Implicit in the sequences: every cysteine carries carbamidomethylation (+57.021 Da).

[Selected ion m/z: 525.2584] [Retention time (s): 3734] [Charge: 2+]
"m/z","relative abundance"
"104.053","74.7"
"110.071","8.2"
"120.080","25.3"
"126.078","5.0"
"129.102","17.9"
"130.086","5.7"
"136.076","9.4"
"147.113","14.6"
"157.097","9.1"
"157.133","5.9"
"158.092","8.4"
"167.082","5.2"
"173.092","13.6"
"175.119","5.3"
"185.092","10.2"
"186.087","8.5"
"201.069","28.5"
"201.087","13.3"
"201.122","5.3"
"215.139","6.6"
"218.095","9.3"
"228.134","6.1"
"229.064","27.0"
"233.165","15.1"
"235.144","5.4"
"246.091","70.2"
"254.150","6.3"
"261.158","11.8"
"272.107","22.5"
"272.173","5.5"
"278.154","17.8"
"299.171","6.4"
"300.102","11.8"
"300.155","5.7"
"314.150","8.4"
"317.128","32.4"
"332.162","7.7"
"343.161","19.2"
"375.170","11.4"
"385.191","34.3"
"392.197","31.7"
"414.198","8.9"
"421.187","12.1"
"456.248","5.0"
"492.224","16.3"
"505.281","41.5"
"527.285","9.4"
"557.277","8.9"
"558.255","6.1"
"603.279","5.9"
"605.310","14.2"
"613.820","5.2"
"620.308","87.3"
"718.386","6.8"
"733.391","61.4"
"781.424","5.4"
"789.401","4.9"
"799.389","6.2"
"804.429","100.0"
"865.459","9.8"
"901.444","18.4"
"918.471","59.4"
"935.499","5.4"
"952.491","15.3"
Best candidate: MNALDLNMK, secure, 99%
PTMs: none | Chemical formula: C43H76N12O14S2 | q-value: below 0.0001 | Source protein: Heme oxygenase 2 (HMOX2, P30519) | Precursor neutral mass: 1048.502 Da | Residues whose order the peaks leave open: none
Fragment annotation:
y1+: 147.113
y2+: 278.154
y3+: 392.197
y4+: 505.281
y5+: 620.308
y6+: 733.391
y7+: 804.429
y8+: 918.471
b2+: 246.091
b3+: 317.128
y1-H2O+: 129.102
y1-NH3+: 130.086
y3-NH3+: 375.170
y5-NH3+: 603.279
y8-NH3+: 901.444
b2-NH3+: 229.064
b3-NH3+: 300.102
a2+: 218.095
internal-NA-CO: 158.092
internal-NA: 186.087
internal-LN: 228.134
internal-NAL: 299.171
internal-ALD: 300.155
internal-DLN: 343.161
internal-NALD: 414.198
internal-LDLN: 456.248
imm. M: 104.053

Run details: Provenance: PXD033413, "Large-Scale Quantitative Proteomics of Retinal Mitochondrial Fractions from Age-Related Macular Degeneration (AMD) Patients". Taxonomy: Homo sapiens. The sample: material: retinal pigment epithelium, organelle-enriched fraction; clinical group: early AMD (Minnesota Grading System stage 2). Proteolysis was carried out with trypsin. The instrument used was Orbitrap Fusion Lumos.